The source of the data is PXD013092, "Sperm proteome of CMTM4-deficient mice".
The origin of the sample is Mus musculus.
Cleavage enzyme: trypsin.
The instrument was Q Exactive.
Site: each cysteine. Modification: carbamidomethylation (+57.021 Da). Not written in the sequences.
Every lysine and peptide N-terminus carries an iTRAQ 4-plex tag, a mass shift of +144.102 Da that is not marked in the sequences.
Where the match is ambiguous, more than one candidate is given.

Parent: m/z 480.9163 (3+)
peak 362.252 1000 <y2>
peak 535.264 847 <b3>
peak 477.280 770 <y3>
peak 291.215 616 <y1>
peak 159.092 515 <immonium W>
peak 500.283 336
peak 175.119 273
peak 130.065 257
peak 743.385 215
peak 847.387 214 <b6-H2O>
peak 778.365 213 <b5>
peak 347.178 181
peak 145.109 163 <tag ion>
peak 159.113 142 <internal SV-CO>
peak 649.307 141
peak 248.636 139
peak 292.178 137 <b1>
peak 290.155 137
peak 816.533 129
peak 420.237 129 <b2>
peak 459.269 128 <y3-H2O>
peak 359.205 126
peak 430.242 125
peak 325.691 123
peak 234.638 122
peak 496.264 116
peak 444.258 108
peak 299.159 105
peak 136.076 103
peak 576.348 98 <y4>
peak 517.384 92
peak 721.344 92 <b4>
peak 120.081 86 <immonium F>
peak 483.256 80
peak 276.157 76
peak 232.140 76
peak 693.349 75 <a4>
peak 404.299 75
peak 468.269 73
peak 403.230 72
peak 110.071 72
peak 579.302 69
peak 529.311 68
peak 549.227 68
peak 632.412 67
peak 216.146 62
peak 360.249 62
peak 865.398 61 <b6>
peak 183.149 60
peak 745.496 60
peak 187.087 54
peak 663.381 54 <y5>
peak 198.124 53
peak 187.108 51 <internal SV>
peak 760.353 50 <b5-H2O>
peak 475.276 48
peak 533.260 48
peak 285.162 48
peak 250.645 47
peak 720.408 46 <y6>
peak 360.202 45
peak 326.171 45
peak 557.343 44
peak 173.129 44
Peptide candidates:
1. FQDWGSVDAK | high
Modifications: only the fixed ones; Monoisotopic mass: 1439.7289 Da; Matched intensity: 56%; Bond coverage: 9 of 9; Residues the ladder does not order: none